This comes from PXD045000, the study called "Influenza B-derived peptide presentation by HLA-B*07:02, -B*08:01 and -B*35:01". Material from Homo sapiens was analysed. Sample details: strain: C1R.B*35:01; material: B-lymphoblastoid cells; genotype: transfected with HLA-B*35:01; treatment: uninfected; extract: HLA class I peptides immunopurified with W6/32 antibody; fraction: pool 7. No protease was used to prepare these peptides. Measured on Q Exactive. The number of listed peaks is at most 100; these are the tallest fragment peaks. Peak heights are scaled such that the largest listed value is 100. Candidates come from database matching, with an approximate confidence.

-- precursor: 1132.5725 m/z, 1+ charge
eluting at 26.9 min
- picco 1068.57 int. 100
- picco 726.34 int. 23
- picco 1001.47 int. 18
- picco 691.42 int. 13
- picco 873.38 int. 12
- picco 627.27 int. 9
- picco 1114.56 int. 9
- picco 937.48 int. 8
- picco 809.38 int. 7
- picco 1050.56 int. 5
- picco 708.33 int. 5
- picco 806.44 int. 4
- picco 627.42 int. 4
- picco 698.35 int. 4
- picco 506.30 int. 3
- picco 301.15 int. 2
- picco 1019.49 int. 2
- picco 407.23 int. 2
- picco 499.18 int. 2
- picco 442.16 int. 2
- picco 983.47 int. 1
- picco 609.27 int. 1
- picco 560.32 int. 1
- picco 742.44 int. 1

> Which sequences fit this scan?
{"YYDGKVM(ox)KL": 0.99}

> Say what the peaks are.
301.15: internal-DGK | 407.23: y3 | 442.16: b3 | 499.18: b4 | 506.30: y4 | 609.27: b5-18 | 627.27: b5 | 627.42: y6-64 | 691.42: y6 | 698.35: a6 | 708.33: b6-18 | 726.34: b6 | 742.44: y7-64 | 806.44: y7 | 809.38: b7-64 | 873.38: b7 | 937.48: b8-64 | 983.47: b8-18 | 1001.47: b8 | 1068.57: precursor-64 | 1114.56: precursor-18

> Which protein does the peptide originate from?
DNA topoisomerase 1 (TOP1, P11387), residues 241 to 249.